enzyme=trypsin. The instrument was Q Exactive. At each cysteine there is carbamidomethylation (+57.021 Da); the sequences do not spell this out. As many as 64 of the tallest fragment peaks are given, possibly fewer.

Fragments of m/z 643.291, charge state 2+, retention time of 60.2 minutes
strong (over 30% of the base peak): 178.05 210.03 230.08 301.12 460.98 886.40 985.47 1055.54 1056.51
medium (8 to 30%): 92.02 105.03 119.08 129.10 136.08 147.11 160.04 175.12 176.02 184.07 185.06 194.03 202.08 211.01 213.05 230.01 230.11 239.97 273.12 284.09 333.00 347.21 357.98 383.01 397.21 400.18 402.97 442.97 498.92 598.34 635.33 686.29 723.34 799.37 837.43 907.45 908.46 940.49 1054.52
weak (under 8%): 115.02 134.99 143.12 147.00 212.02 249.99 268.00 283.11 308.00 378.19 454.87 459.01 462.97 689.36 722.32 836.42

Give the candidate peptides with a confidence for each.
NDAVSLCESYK
Probability: 99%

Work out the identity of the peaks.
147.11: y1, 397.21: y3, 686.29: y5, 799.37: y6, 886.40: y7, 985.47: y8, 1056.51: y9, 230.08: b2, 301.12: b3, 400.18: b4, 129.10: y1-H2O, 213.05: b2-NH3, 283.11: b3-H2O, 284.09: b3-NH3, 202.08: a2, 273.12: a3, 136.08: imm(Y)
Likely interfering peptide: RGGIVDQVDATR (2+, m/z 643.84): 175.12: y1, 347.21: y3, 598.34: b6, 689.36: y6, 940.49: b9